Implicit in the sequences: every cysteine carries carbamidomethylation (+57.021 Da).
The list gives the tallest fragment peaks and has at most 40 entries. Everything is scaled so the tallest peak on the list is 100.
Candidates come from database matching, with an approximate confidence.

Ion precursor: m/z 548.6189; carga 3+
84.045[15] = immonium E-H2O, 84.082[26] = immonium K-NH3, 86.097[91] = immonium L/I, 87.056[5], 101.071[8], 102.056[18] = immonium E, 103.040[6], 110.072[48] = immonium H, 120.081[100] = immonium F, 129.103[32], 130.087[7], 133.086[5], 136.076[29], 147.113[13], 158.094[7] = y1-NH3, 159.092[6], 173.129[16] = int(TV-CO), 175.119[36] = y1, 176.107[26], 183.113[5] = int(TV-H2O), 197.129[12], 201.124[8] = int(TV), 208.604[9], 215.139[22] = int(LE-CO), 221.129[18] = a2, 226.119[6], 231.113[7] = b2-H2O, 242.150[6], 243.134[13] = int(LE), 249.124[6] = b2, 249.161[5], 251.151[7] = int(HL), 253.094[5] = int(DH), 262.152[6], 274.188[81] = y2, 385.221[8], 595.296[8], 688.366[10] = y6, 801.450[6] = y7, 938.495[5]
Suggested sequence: FTVDKDHLEVADVR
Probability: 90%
PTMs: none
Molecular formula: C72H114N20O24
Calculated mass: 1642.8315 Da
Error: +2.1 ppm
Explained intensity: 73%
Cleavages seen: 5 of 13
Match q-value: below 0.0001
Protein: Neuronal cell adhesion molecule (NRCAM, A0ABI7X4R3)
Protein's organism: Felis catus
Precursor neutral mass: 1642.835 Da
Order not shown by the fragments: F1-T2, V3-H7, E9-D12

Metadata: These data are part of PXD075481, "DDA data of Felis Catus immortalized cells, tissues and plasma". The specimen is from Felis catus. Experimental condition: material: brain tissue; health: healthy. The proteins had been digested by trypsin. Acquisition: HCD on Q Exactive HF.